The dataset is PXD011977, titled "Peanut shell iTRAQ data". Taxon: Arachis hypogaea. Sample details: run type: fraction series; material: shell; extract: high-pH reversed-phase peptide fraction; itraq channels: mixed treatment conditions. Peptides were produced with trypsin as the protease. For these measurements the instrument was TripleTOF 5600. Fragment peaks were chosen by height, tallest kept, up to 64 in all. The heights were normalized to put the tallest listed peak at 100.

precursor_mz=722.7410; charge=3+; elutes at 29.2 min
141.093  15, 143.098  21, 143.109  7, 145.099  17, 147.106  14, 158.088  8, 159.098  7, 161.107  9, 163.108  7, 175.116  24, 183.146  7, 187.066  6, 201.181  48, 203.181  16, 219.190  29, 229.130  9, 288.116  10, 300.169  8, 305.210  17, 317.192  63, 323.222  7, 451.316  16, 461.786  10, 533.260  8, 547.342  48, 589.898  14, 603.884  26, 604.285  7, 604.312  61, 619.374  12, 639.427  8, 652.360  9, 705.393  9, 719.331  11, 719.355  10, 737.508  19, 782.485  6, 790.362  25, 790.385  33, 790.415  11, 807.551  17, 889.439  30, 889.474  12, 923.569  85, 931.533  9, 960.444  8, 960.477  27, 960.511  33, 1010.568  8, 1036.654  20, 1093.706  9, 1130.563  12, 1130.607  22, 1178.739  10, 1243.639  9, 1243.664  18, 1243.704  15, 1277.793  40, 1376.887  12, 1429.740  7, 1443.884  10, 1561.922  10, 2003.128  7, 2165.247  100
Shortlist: {"(itraq8)-K(itraq8)ADIGIAVADATDAAR": "almost certain"}
Matched intensity: 48%; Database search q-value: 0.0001; Order not fixed by the main ion series: A2-D3, T12-D13
Labelled peaks:
m/z 175.116: y1
m/z 317.192: y3
m/z 159.098: y3 2+
m/z 533.260: y5
m/z 604.312: y6
m/z 719.331: y7
m/z 790.362: y8
m/z 889.439: y9
m/z 960.477: y10
m/z 1130.563: y12
m/z 1243.664: y13
m/z 1429.740: y15
m/z 737.508: b1
m/z 923.569: b3
m/z 1036.654: b4
m/z 547.342: b5 2+
m/z 603.884: b6 2+
m/z 1277.793: b7
m/z 1376.887: b8
m/z 229.130: y2-NH3
m/z 300.169: y3-NH3
m/z 288.116: internal-DAT
m/z 305.210: intact tag